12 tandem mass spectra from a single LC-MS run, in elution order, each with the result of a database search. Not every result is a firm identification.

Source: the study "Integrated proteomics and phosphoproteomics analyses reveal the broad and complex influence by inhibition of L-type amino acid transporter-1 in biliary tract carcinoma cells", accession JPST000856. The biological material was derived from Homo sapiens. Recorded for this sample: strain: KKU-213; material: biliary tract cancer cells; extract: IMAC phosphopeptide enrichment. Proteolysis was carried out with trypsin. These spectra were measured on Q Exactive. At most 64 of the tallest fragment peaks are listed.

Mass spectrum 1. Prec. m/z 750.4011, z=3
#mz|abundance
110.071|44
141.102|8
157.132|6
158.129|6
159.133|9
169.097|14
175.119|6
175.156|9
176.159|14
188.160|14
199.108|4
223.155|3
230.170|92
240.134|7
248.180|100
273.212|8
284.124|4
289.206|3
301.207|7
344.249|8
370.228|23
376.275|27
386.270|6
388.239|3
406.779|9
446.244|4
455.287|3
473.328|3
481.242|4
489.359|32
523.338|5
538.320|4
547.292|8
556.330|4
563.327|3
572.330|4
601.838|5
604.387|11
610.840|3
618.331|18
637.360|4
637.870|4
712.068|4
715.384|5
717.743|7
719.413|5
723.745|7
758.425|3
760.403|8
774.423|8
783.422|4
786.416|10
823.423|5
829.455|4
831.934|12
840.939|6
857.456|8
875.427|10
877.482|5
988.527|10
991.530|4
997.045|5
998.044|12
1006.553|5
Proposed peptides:
1. (tmt)-RK(tmt)S(ph)NFSNSADDIK(tmt) - good
2. (tmt)-RK(tmt)SNFS(ph)NSADDIK(tmt) - speculative
Precursor error: -0.3 ppm; From protein: Chromobox protein homolog 5 (CBX5, P45973); Species: Homo sapiens
Peak identities, assuming the first:
* 230.170 = tag ion
* 489.359 = y2
* 376.275 = y1
* 831.934 = b11-H3PO4++
* 604.387 = y3
* 406.779 = b3-H3PO4++
* 774.423 = b10-H3PO4++
* 717.743 = prec-H3PO4+++
* 386.270 = b1
* 877.482 = y6
* 719.413 = y4
* 1006.553 = b4-H2O
* 991.530 = y7
* 637.870 = b7-H3PO4++

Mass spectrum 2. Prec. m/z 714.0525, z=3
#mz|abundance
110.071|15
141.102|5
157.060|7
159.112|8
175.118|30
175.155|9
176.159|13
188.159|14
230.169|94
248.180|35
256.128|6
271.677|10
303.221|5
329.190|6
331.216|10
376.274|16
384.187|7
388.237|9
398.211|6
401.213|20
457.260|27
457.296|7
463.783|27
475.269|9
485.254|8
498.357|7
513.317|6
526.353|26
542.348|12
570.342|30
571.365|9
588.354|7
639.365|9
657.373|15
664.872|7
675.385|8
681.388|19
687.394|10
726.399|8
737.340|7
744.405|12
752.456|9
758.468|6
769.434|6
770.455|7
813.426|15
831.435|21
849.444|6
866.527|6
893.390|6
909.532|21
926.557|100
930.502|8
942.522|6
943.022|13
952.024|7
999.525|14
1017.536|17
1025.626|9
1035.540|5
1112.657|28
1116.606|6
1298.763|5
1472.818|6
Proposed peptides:
1. (tmt)-TGSISS(ph)SVSVPAK(tmt)PER - tentative
2. (tmt)-TGSIS(ph)SSVSVPAK(tmt)PER - speculative
3. (tmt)-TGSISSS(ph)VSVPAK(tmt)PER - speculative
4. (tmt)-TGS(ph)ISSSVSVPAK(tmt)PER - speculative
From protein: Zinc finger CCCH domain-containing protein 14 (ZC3H14, Q6PJT7); Species: Homo sapiens
Peak identities, assuming the first:
* 926.557 = y6
* 230.169 = tag ion
* 570.342 = b4-H2O
* 175.118 = y1
* 1112.657 = y8
* 457.260 = b3-H2O
* 463.783 = y6++
* 526.353 = internal PAK(tmt)
* 831.435 = b7-H3PO4
* 909.532 = y6-NH3
* 401.213 = y3
* 681.388 = prec-H3PO4+++
* 1017.536 = b9-H3PO4
* 657.373 = b5-H2O
* 744.405 = b6-H3PO4
* 331.216 = b1
* 475.269 = b3
* 1025.626 = y7
* 388.237 = b2
* 675.385 = b5
* 930.502 = b8-H3PO4
* 384.187 = y3-NH3
* 588.354 = b4
* 513.317 = y7++
* 1116.606 = b10-H3PO4
* 758.468 = y4
* 303.221 = a1
* 1298.763 = y10

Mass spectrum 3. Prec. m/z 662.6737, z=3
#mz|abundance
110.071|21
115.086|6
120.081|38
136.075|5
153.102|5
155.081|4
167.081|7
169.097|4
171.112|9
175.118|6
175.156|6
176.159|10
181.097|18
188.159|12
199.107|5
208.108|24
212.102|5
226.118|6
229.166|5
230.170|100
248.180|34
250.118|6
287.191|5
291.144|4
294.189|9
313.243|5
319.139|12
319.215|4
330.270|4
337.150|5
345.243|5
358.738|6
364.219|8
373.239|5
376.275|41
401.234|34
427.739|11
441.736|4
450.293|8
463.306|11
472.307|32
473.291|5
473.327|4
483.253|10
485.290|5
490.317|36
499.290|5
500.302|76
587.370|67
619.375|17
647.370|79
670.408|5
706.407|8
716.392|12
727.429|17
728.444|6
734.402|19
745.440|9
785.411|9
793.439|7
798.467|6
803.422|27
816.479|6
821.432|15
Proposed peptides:
1. (tmt)-GNVFSSPTAAGT(ph)PNK(tmt) - fair
2. (tmt)-GNVFSSPT(ph)AAGTPNK(tmt) - speculative
From protein: Caldesmon (CALD1, Q05682); Species: Homo sapiens
Peak identities, assuming the first:
* 230.170 = tag ion
* 647.370 = b4
* 500.302 = b3
* 587.370 = y3
* 376.275 = y1
* 120.081 = F immonium
* 490.317 = y2
* 401.234 = b2
* 472.307 = a3
* 803.422 = b6-H2O
* 734.402 = b5
* 181.097 = internal PT-H2O
* 619.375 = a4
* 727.429 = y5-H3PO4
* 821.432 = b6
* 716.392 = b5-H2O
* 294.189 = y3++
* 171.112 = internal PT-CO
* 706.407 = a5
* 364.219 = y5-H3PO4++
* 793.439 = a6
* 798.467 = y6-H3PO4
* 287.191 = b1
* 212.102 = internal PN
* 199.107 = internal PT
* 473.291 = y2-NH3
* 670.408 = y4-H3PO4
* 373.239 = a2

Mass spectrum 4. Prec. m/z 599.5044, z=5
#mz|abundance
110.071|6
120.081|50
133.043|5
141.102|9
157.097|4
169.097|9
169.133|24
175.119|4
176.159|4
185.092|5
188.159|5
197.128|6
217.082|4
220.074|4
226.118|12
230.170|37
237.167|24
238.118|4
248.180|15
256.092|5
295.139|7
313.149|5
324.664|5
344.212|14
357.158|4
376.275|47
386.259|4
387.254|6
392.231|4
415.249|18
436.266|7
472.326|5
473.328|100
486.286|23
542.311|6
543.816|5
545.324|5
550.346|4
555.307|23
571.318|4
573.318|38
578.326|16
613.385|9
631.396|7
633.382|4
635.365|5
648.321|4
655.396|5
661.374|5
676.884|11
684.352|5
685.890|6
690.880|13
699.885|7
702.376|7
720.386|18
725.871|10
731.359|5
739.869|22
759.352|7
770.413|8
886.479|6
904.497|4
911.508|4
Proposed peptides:
1. (tmt)-NAASFPLRS(ph)PQPVC(cam)SPAGSEGTPK(tmt) - firm
Precursor error: -0.9 ppm; From protein: Nipped-B-like protein (NIPBL, Q6KC79); Species: Homo sapiens
Peak identities:
* 473.328 = y2
* 120.081 = F immonium
* 376.275 = y1
* 573.318 = b4
* 230.170 = tag ion
* 169.133 = internal PV-CO
* 237.167 = y2++
* 555.307 = b4-H2O
* 486.286 = b3
* 739.869 = b11++
* 415.249 = b2
* 720.386 = b5
* 578.326 = b9-H3PO4++
* 344.212 = b1
* 690.880 = b11-H3PO4++
* 226.118 = internal PQ
* 141.102 = internal PA-CO
* 613.385 = y4-H2O
* 169.097 = internal PA
* 631.396 = y4
* 759.352 = internal PLRS(ph)PQ
* 702.376 = b5-H2O
* 197.128 = internal PV
* 886.479 = y7-H2O
* 387.254 = a2
* 545.324 = a4
* 731.359 = b11-NH3++
* 133.043 = C(cam) immonium
* 543.816 = b8++
* 185.092 = internal SP
* 313.149 = internal SPAG
* 357.158 = internal PVC(cam)
* 157.097 = internal SP-CO
* 904.497 = y7
* 217.082 = internal SE

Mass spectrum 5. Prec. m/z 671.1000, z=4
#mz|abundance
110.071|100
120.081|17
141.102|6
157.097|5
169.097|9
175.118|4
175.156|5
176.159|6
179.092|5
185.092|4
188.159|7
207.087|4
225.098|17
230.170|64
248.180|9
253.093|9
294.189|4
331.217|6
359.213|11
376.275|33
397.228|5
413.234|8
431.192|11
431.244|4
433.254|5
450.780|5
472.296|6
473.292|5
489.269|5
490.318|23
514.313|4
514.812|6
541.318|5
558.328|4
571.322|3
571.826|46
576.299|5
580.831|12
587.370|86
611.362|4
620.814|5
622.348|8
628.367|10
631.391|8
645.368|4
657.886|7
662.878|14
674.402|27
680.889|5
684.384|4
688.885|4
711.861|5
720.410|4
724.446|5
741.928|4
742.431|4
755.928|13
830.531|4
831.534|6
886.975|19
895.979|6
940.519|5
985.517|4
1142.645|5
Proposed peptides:
1. (tmt)-ELS(ph)K(tmt)EDLSPAFDHSPNK(tmt) - firm
Precursor error: -0.3 ppm; From protein: Tyrosine-protein phosphatase non-receptor type 2 (PTPN2, P17706); Species: Homo sapiens
Peak identities:
* 110.071 = H immonium
* 587.370 = y3
* 230.170 = tag ion
* 571.826 = b6-H3PO4++
* 376.275 = y1
* 674.402 = y4
* 490.318 = y2
* 886.975 = b12-H3PO4++
* 120.081 = F immonium
* 225.098 = internal HS
* 755.928 = b10-H3PO4++
* 359.213 = b1
* 431.192 = internal PAFD
* 628.367 = b7-H3PO4++
* 253.093 = internal DH
* 169.097 = internal PA
* 331.217 = a1
* 141.102 = internal PA-CO
* 472.296 = b2
* 473.292 = y2-NH3
* 397.228 = y5-H2O++
* 620.814 = b6++
* 157.097 = internal SP-CO
* 1142.645 = b6-H3PO4
* 711.861 = b8-H2O++
* 541.318 = b3-H3PO4
* 514.313 = b5-H3PO4++
* 294.189 = y3++
* 185.092 = internal SP
* 720.410 = b9-H3PO4++
* 207.087 = internal HS-H2O

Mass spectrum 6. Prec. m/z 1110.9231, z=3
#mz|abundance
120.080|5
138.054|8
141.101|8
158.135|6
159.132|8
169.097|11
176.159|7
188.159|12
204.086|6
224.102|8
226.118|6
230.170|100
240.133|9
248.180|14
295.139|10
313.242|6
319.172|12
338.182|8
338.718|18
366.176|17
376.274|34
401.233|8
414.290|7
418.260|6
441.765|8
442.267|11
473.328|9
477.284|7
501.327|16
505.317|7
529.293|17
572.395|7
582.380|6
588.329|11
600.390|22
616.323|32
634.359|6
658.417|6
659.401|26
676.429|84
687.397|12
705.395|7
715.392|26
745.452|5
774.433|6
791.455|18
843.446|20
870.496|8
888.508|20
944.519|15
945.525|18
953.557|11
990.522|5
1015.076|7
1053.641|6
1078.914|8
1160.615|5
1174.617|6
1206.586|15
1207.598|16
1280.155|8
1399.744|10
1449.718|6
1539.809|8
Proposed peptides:
1. (tmt)-GGGQSVQFTDIETLK(tmt)QES(ph)PNGSRK(tmt) - fair
2. (tmt)-GGGQSVQFTDIET(ph)LK(tmt)QESPNGSRK(tmt) - speculative
From protein: Kinesin-like protein KIF23 (KIF23, Q02241); Species: Homo sapiens
Peak identities, assuming the first:
* 230.170 = tag ion
* 676.429 = y4
* 376.274 = y1
* 616.323 = b5
* 659.401 = y4-NH3
* 715.392 = b6
* 843.446 = b7
* 338.718 = y4++
* 529.293 = b4
* 1207.598 = b10 iso1
* 1206.586 = b10
* 687.397 = a6
* 588.329 = a5
* 870.496 = y6-NH3
* 401.233 = b3
* 572.395 = internal TLK(tmt)
* 658.417 = y4-H2O
* 120.080 = F immonium
* 990.522 = b8

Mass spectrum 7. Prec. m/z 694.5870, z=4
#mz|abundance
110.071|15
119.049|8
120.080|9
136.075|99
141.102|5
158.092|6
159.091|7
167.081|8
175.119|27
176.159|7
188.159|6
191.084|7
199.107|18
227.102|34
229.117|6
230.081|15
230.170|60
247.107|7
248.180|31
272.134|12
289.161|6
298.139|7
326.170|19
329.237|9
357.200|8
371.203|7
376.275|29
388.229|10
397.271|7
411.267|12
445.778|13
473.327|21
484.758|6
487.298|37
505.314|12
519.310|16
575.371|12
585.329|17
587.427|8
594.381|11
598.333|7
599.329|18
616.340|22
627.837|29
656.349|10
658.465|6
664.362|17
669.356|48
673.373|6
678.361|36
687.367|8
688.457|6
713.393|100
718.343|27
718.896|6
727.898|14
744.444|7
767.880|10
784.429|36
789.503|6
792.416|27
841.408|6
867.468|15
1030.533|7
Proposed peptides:
1. (tmt)-K(tmt)AYS(ph)FC(cam)GTVEYM(ox)APEVVNR - firm
Precursor error: -0.9 ppm
Peak identities:
* 713.393 = y6
* 136.075 = Y immonium
* 230.170 = tag ion
* 487.298 = y4
* 784.429 = y7
* 678.361 = b8-H3PO4++
* 227.102 = internal PE
* 627.837 = b7-H3PO4++
* 175.119 = y1
* 792.416 = b10-H3PO4++
* 718.343 = b8-H2O++
* 616.340 = y5
* 326.170 = internal PEV
* 199.107 = internal PE-CO
* 599.329 = b6-H3PO4++
* 519.310 = b5-H3PO4++
* 867.468 = y8-CH4SO
* 727.898 = b9-H3PO4++
* 445.778 = b4-H3PO4++
* 272.134 = y2-NH3
* 411.267 = b3++
* 388.229 = y3
* 767.880 = b9-H2O++
* 120.080 = F immonium
* 587.427 = b1
* 357.200 = y6++
* 1030.533 = y9-CH4SO
* 598.333 = y5-H2O
* 371.203 = y3-NH3
* 298.139 = internal APE
* 841.408 = b10++
* 158.092 = y1-NH3
* 289.161 = y2
* 229.117 = internal VE
* 658.465 = b2

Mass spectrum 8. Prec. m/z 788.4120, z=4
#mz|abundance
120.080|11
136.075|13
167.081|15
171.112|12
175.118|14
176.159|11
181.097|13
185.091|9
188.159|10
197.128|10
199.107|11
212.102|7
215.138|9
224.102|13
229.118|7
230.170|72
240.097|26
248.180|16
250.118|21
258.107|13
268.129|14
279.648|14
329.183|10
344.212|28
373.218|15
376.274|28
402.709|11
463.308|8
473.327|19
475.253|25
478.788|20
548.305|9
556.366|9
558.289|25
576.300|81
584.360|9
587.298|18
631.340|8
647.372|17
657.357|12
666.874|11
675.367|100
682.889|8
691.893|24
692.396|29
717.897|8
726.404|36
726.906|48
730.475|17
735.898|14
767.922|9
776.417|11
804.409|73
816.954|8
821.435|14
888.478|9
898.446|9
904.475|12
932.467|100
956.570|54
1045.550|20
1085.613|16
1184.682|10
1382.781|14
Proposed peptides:
1. (tmt)-NMTVEQLLTGSPTS(ph)PTVEPEK(tmt)PTR - good
2. (tmt)-NMTVEQLLTGS(ph)PTSPTVEPEK(tmt)PTR - speculative
Precursor error: +3.3 ppm; From protein: (E3-independent) E2 ubiquitin-conjugating enzyme (UBE2O, Q9C0C9); Species: Homo sapiens
Peak identities, assuming the first:
* 932.467 = b6
* 675.367 = b4
* 576.300 = b3
* 804.409 = b5
* 230.170 = tag ion
* 956.570 = y6
* 726.906 = y11-H3PO4++ iso1
* 726.404 = y11-H3PO4++
* 692.396 = y10++ iso1
* 344.212 = b1
* 240.097 = internal EQ-H2O
* 558.289 = b3-H2O
* 475.253 = b2
* 691.893 = y10++
* 1045.550 = b7
* 478.788 = y6++
* 730.475 = y4
* 647.372 = a4
* 1085.613 = y7
* 373.218 = y3
* 167.081 = internal SP-H2O
* 175.118 = y1
* 1382.781 = y10
* 181.097 = internal PT-H2O
* 258.107 = internal EQ
* 657.357 = b4-H2O
* 904.475 = a6
* 171.112 = internal PT-CO
* 776.417 = a5
* 199.107 = internal PT
* 197.128 = internal LT-H2O
* 1184.682 = y8
* 185.091 = internal SP
* 584.360 = internal PEK(tmt)
* 548.305 = a3
* 556.366 = internal K(tmt)PT
* 215.138 = internal LT
* 682.889 = y10-H2O++
* 229.118 = internal VE

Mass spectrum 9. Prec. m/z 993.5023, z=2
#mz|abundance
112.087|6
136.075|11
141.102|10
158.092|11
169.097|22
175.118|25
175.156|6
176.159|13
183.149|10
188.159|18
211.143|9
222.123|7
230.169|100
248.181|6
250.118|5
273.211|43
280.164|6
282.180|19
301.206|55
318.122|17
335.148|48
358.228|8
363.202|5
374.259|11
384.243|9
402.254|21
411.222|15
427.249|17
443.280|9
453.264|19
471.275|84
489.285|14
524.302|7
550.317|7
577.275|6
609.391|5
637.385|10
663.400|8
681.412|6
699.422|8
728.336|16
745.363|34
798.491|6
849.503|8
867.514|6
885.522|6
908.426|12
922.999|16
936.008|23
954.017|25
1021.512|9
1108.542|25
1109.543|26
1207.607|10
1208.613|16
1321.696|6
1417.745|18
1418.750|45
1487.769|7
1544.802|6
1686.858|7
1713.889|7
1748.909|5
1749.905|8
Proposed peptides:
1. (tmt)-ATS(ph)PLVSLYPALEC(cam)R - good
Precursor error: +0.2 ppm; From protein: OTU domain-containing protein 5 (OTUD5, Q96G74); Species: Homo sapiens
Peak identities:
* 230.169 = tag ion
* 471.275 = b3-H3PO4
* 301.206 = b1
* 335.148 = y2
* 273.211 = a1
* 745.363 = y6
* 1109.543 = y9 iso1
* 175.118 = y1
* 1108.542 = y9
* 169.097 = internal PA
* 402.254 = b2
* 282.180 = internal PAL
* 1417.745 = y12
* 318.122 = y2-NH3
* 728.336 = y6-NH3
* 411.222 = internal PALE
* 908.426 = y7
* 136.075 = Y immonium
* 374.259 = a2
* 158.092 = y1-NH3
* 1207.607 = y10
* 183.149 = internal PL-CO
* 141.102 = internal PA-CO
* 211.143 = internal PL
* 384.243 = b2-H2O
* 1021.512 = y8
* 1713.889 = b14-H3PO4
* 112.087 = R-NH3 immonium
* 681.412 = b5-H3PO4
* 577.275 = y4
* 867.514 = b7-H3PO4

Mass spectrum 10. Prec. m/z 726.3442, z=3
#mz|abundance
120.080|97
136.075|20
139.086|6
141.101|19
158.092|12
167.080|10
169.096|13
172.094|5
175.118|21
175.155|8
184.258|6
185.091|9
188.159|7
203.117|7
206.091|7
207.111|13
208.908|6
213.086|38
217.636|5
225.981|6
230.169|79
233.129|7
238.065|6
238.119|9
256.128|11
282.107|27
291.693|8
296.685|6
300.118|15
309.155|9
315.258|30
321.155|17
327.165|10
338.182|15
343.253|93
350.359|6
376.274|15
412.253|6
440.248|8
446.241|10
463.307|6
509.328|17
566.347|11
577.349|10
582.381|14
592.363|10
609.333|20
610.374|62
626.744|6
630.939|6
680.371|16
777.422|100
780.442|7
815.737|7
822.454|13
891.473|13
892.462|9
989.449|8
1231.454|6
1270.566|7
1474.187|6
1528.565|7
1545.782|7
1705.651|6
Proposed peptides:
1. (tmt)-IPST(ph)PDSFMDPASALYR - tentative
2. (tmt)-IPS(ph)TPDSFMDPASALYR - tentative
From protein: Proteasome subunit beta type-4 (PSMB4, P28070); Species: Homo sapiens
Peak identities, assuming the first:
* 777.422 = y7
* 120.080 = F immonium
* 343.253 = b1
* 230.169 = tag ion
* 610.374 = b4-H3PO4
* 213.086 = internal PD
* 315.258 = a1
* 282.107 = internal PDS-H2O
* 175.118 = y1
* 136.075 = Y immonium
* 609.333 = y5
* 141.101 = internal PA-CO
* 321.155 = y2-NH3
* 509.328 = b3-H2O
* 680.371 = y6
* 338.182 = y2
* 300.118 = internal PDS
* 822.454 = b6-H3PO4
* 169.096 = internal PA
* 158.092 = y1-NH3
* 256.128 = internal PAS
* 327.165 = internal PASA
* 167.080 = internal PS-H2O
* 185.091 = internal PS
* 238.119 = internal PAS-H2O
* 989.449 = b7-H2O
* 440.248 = internal PASAL

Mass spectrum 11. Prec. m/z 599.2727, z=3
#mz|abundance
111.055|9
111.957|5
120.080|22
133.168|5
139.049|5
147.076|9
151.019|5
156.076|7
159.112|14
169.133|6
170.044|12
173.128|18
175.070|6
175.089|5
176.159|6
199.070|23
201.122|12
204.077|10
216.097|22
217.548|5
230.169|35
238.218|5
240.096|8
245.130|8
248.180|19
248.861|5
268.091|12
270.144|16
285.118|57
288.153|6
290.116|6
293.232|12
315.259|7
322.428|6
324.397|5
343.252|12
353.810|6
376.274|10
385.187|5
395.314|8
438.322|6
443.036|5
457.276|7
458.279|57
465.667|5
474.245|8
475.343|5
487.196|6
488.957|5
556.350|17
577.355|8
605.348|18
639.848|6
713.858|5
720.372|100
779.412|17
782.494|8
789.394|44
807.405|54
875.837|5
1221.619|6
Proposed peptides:
1. (tmt)-IDFDSVSSIMASS(ph)Q - tentative
2. (tmt)-IDFDSVS(ph)SIMASSQ - speculative
3. (tmt)-IDFDSVSS(ph)IMASSQ - speculative
4. (tmt)-IDFDSVSSIMAS(ph)SQ - speculative
From protein: Eukaryotic translation initiation factor 3 subunit K (EIF3K, Q9UBQ5); Species: Homo sapiens
Peak identities, assuming the first:
* 720.372 = b4
* 458.279 = b2
* 807.405 = b5
* 789.394 = b5-H2O
* 230.169 = tag ion
* 216.097 = y2-H3PO4
* 120.080 = F immonium
* 173.128 = internal SI-CO
* 605.348 = b3
* 779.412 = a5
* 270.144 = internal SSI-H2O
* 201.122 = internal SI
* 343.252 = b1
* 147.076 = y1
* 577.355 = a3
* 245.130 = internal IM
* 315.259 = a1
* 175.070 = internal SS
* 290.116 = internal MAS
* 288.153 = internal SSI

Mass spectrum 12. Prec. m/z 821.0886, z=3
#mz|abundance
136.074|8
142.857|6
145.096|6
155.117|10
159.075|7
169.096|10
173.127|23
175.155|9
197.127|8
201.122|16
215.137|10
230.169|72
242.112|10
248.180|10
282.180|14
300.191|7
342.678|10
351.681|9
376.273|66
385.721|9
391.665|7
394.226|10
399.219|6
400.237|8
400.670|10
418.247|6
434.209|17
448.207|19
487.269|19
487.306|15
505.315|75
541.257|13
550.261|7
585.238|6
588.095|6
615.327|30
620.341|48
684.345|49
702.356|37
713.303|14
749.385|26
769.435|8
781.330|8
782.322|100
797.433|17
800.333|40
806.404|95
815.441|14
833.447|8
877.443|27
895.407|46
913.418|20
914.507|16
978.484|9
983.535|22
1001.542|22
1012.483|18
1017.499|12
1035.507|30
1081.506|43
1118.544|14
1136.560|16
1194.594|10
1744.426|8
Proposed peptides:
1. (tmt)-STS(ph)QSIVSLLTGTAGEDEK(tmt) - good
2. (tmt)-ST(ph)SQSIVSLLTGTAGEDEK(tmt) - speculative
Precursor error: +1.5 ppm; From protein: Ubiquitin carboxyl-terminal hydrolase 43 (USP43, Q70EL4); Species: Homo sapiens
Peak identities, assuming the first:
* 782.322 = b5-H2O
* 806.404 = y5
* 505.315 = y2
* 230.169 = tag ion
* 376.273 = y1
* 620.341 = y3
* 895.407 = b6-H2O
* 1081.506 = b8-H2O
* 800.333 = b5
* 702.356 = b5-H3PO4
* 1035.507 = y8
* 615.327 = b4-H3PO4
* 877.443 = y6
* 749.385 = y4
* 173.127 = internal SI-CO
* 1001.542 = b8-H3PO4
* 913.418 = b6
* 487.269 = b3-H3PO4
* 1012.483 = b7
* 1136.560 = y9
* 201.122 = internal SI
* 914.507 = b7-H3PO4
* 487.306 = y2-H2O
* 1118.544 = y9-H2O
* 282.180 = internal SIV-H2O
* 815.441 = b6-H3PO4
* 713.303 = b4
* 1017.499 = y8-H2O
* 1194.594 = b9-H2O
* 215.137 = internal LT
* 978.484 = y7
* 400.237 = b2-H2O
* 197.127 = internal LT-H2O
* 159.075 = internal TG
* 300.191 = internal SIV
* 418.247 = b2
* 585.238 = b3